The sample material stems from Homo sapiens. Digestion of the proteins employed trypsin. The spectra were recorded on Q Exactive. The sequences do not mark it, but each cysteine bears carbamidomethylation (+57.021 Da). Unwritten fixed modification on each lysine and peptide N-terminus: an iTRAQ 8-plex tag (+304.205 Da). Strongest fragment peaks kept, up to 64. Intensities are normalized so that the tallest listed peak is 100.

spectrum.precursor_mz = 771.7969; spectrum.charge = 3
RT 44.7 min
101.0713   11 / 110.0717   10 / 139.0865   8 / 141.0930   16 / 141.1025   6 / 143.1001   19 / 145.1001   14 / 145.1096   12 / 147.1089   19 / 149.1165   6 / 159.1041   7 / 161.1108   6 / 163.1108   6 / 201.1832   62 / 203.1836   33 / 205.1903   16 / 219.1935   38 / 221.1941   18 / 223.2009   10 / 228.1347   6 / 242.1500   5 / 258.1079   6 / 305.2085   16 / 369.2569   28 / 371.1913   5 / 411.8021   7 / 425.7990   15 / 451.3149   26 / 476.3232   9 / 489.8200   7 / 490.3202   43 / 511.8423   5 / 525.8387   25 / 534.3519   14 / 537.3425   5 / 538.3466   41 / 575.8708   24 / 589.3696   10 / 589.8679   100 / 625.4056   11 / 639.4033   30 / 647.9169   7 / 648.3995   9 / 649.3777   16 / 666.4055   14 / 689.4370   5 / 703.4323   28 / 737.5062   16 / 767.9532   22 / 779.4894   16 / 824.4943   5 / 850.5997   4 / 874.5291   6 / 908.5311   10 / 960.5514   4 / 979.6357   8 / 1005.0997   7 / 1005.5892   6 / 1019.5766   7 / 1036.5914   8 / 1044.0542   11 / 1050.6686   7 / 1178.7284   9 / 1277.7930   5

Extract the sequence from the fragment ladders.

With m/z 771.7969 and charge 3+, the precursor has a neutral mass of 2312.369 Da.

The y ladder begins at 19.018 (water plus a proton) and is read from the C-terminus:
y1 451.3149: +432.2971 = K(+304.21)
y2 538.3466: +87.0317 = S
y3 666.4055: +128.0589 = Q
y4 779.4894: +113.0839 = L/I
y5 908.5311: +129.0417 = E
y6 1036.5914: +128.0603 = Q
Beyond the last y ion, up to the whole peptide (MH+): 1276.78 = a stretch of undetermined residues

For the b series, read from the N-terminus and start from a proton (1.007):
b1 737.5062: +736.4989 = K(+304.21) with the terminal +304.21
b2 850.5997: +113.0935 = L/I
b3 979.6357: +129.0360 = E
b4 1050.6686: +71.0329 = A
b5 1178.7284: +128.0598 = Q
b6 1277.7930: +99.0646 = V

For the matched peptide, KLEAQVQELQSK, the calculated mass is 2312.383 Da. Telling L from I takes more than these masses.

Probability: 99%
Annotated peaks: 101.0713 Imm-Q, 228.1347 internal-QV, 242.1500 internal-LQ, 258.1079 internal-QE, 305.2085 tag ion, 369.2569 b(1)(2+), 371.1913 internal-QEL, 425.7990 b(2)(2+), 451.3149 y(1), 490.3202 b(3)(2+), 525.8387 b(4)(2+), 538.3466 y(2), 589.8679 b(5)(2+), 639.4033 b(6)(2+), 648.3995 y(3)-H2O, 649.3777 y(3)-NH3, 666.4055 y(3), 703.4323 b(7)(2+), 737.5062 b(1), 767.9532 b(8)(2+), 779.4894 y(4), 824.4943 b(9)(2+), 850.5997 b(2), 908.5311 y(5), 979.6357 b(3), 1036.5914 y(6), 1050.6686 b(4), 1178.7284 b(5), 1277.7930 b(6)